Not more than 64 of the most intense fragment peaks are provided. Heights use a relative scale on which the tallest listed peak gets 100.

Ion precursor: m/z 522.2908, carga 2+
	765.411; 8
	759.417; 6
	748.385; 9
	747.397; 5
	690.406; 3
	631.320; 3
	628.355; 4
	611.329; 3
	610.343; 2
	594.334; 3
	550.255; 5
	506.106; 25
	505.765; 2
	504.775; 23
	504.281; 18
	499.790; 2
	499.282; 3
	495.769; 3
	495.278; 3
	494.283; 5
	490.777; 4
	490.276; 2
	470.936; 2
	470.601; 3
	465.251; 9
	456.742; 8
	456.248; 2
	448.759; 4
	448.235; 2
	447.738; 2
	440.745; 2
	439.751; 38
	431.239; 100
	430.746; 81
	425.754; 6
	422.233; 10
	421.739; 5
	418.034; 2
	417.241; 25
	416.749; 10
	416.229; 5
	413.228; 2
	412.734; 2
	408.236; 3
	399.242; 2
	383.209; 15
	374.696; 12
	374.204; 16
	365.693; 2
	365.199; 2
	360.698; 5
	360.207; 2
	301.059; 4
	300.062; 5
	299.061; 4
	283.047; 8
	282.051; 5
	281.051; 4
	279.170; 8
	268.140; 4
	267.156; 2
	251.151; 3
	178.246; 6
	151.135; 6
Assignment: QRKGSAHLF
Estimated confidence: firm
PTMs: none
Neutral mass: 1042.567 Da
Order not fixed by the main ion series: Q1-R2, G4-A6
Peak identities:
	765.411; 8 "b7"
	759.417; 6 "y7"
	748.385; 9 "b7-NH3"
	747.397; 5 "b7-H2O"
	690.406; 3 "n/a"
	631.320; 3 "y6"
	628.355; 4 "b6"
	611.329; 3 "b6-NH3"
	610.343; 2 "b6-H2O"
	594.334; 3 "n/a"
	550.255; 5 "n/a"
	506.106; 25 "n/a"
	505.765; 2 "n/a"
	504.775; 23 "n/a"
	504.281; 18 "n/a"
	499.790; 2 "n/a"
	499.282; 3 "n/a"
	495.769; 3 "n/a"
	495.278; 3 "n/a"
	494.283; 5 "n/a"
	490.777; 4 "n/a"
	490.276; 2 "n/a"
	470.936; 2 "n/a"
	470.601; 3 "n/a"
	465.251; 9 "n/a"
	456.742; 8 "n/a"
	456.248; 2 "n/a"
	448.759; 4 "n/a"
	448.235; 2 "n/a"
	447.738; 2 "n/a"
	440.745; 2 "n/a"
	439.751; 38 "b8^2"
	431.239; 100 "b8-NH3^2"
	430.746; 81 "b8-H2O^2"
	425.754; 6 "n/a"
	422.233; 10 "n/a"
	421.739; 5 "n/a"
	418.034; 2 "n/a"
	417.241; 25 "n/a"
	416.749; 10 "n/a"
	416.229; 5 "y3"
	413.228; 2 "n/a"
	412.734; 2 "n/a"
	408.236; 3 "n/a"
	399.242; 2 "n/a"
	383.209; 15 "b7^2"
	374.696; 12 "b7-NH3^2"
	374.204; 16 "b7-H2O^2"
	365.693; 2 "n/a"
	365.199; 2 "n/a"
	360.698; 5 "n/a"
	360.207; 2 "n/a"
	301.059; 4 "n/a"
	300.062; 5 "n/a"
	299.061; 4 "n/a"
	283.047; 8 "n/a"
	282.051; 5 "n/a"
	281.051; 4 "n/a"
	279.170; 8 "y2"
	268.140; 4 "b2-NH3"
	267.156; 2 "b2-H2O"
	251.151; 3 "internal HL"
	178.246; 6 "n/a"
	151.135; 6 "n/a"

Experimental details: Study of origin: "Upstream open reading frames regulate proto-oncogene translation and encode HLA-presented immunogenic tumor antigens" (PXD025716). Taxon: Homo sapiens. Immunopeptidome study searching for HLA class I ligands derived from upstream open reading frames (uORFs) in malignant and benign tissues to find tumor-associated antigens. This deposit holds only benign CD34-enriched hematopoietic progenitor cells from five donors, each measured in 3 to 5 technical replicate injections. Sample details: material: CD34-enriched hematopoietic progenitor cells from mobilized blood; clinical group: benign (no hematological malignancy); extract: HLA class I peptides (W6/32 immunoaffinity); method: nano-LC-MS/MS, Orbitrap Fusion Lumos, CID, positive. Enzyme: none (no digestion step). Acquired with CID fragmentation.